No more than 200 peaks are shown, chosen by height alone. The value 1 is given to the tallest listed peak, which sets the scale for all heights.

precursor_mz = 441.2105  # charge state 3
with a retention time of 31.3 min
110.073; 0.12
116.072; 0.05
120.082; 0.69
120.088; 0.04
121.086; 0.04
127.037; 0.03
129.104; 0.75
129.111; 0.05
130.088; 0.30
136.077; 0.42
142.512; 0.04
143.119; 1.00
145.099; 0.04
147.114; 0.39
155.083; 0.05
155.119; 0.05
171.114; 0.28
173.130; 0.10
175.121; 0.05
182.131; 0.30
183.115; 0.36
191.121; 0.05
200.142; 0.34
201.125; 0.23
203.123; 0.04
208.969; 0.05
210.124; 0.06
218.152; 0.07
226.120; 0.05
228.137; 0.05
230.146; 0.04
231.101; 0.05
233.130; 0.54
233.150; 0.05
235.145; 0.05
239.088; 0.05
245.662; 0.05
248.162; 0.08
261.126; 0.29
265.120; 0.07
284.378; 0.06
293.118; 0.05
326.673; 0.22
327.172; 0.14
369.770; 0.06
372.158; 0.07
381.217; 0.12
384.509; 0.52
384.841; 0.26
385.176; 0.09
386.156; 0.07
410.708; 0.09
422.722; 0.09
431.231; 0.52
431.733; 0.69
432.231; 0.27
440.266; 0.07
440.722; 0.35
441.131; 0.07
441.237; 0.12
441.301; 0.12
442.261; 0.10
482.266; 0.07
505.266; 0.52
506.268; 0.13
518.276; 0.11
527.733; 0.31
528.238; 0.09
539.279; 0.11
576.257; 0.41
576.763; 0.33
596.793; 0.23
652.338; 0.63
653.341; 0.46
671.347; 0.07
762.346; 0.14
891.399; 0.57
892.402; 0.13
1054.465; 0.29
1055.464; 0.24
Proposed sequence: AVPYEEDHYAK
Est. probability: 0.99
Chemical formula: C60H84N14O20
Monoisotopic mass: 1320.5986 Da
Mass error: +8.3 ppm
Intensity explained: 51%
From protein: Sterile alpha motif domain-containing protein 7 (SAMD7, Q7Z3H4)
Residues: 215-225
Precursor neutral mass: 1320.610 Da
Order not fixed by the main ion series: A1-V2, E6-D7
Assigned peaks:
143.12,a2
129.10,y1-H2O
891.40,y7
384.51,y9^3
431.23,b4
136.08,imm. Y
576.26,y9^2
147.11,y1
200.14,y2-H2O
576.76,y9^2 iso1
527.73,y8^2
130.09,y1-NH3
1054.47,y8
171.11,b2
432.23,b4 iso1
384.84,y9^3 iso1
1055.46,y8 iso1
201.13,y2-NH3
762.35,y6
892.40,y7 iso1
110.07,imm. H
381.22,y3
518.28,y4
385.18,y9^3 iso2
528.24,y8^2 iso1
218.15,y2

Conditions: The sample was sourced from Homo sapiens. These are HCD spectra.